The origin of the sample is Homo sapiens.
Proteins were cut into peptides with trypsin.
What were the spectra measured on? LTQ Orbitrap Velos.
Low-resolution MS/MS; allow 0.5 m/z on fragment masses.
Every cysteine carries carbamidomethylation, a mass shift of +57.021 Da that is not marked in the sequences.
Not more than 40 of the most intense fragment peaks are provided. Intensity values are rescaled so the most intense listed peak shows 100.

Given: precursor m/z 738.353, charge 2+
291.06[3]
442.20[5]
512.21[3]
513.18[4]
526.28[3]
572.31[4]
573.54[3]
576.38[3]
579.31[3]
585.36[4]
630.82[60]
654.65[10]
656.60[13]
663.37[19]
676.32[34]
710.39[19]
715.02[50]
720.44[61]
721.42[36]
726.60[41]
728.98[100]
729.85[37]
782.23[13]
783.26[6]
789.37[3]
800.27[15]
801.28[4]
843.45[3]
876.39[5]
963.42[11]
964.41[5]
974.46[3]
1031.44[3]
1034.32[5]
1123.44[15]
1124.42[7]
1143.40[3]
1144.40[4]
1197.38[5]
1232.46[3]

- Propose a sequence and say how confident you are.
  NTHCSSLPHYQK[Label:2H(4)] - confident, 99%

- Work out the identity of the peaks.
  * 728.98 = p-18^2
* 630.82 = y10^2
* 676.32 = y5
* 663.37 = b11^2
* 1123.44 = y9
* 800.27 = b7
* 782.23 = b7-18
* 963.42 = y8
* 654.65 = b11-17^2 or b11-18^2
* 1124.42 = y9 13C
* 1034.32 = b9
* 876.39 = y7
* 442.20 = y3
* 1197.38 = b10
* 964.41 = y8 13C
* 801.28 = b7 13C
* 513.18 = b4
* 789.37 = y6
* 579.31 = y4

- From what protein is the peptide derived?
  Matrin-3 (MATR3, P43243), residues 818 to 829.

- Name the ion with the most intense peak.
  The annotation at m/z 728.98 is p-18^2, which stands for the whole peptide after loss of water.

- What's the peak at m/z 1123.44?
  m/z 1123.44 corresponds to y9, i.e. the last 9 residues (CSSLPHYQK), charge 1+.

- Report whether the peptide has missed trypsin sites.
  Missed sites: 0.